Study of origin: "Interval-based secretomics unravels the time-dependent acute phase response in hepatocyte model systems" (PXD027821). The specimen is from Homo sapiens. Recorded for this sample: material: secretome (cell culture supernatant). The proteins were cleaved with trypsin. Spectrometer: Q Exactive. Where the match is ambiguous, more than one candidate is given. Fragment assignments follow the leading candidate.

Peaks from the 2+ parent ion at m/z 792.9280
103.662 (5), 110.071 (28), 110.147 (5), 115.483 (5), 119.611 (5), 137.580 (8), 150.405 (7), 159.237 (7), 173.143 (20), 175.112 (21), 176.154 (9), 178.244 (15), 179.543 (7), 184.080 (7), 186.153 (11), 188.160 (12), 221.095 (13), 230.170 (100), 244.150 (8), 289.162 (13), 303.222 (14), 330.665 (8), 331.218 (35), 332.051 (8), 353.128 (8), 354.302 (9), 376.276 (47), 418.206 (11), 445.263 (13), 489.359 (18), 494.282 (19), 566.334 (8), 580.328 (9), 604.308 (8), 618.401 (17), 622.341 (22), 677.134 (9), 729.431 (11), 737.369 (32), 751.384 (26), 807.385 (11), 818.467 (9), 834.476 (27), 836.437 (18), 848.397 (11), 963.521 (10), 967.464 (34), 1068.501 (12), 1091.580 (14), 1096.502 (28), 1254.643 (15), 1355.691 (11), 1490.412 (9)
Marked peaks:
ion	m/z
y1 +K[TMT6plex]	376.28
y2 +I	489.36
y3 +E	618.40
y5 +SE	834.48
y6 +E	963.52
y7 +Q	1091.58
y8 +Y	1254.64
b1 +[TMT6plex]-T	331.22
b2 +Y	494.28
b3 +Q	622.34
b4 +E	751.38
b6 +SE	967.46
b7 +E	1096.50
y4-18	729.43
a1	303.22
a7	1068.50
cleaved tag	230.17
Sequences that fit:
  [TMT6plex]-TYQESEEIK[TMT6plex] [confident, 99%]
PTMs: a TMT 6/10/11-plex tag on the N-terminus and a TMT 6/10/11-plex tag on K9; Calculated monoisotopic mass: 1583.8448 Da; Precursor mass error: -2.1 ppm; Matched intensity: 53%; Bonds covered: 7 of 8; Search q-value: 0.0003; Measured neutral mass: 1583.841 Da; Order taken from the database: S5-E6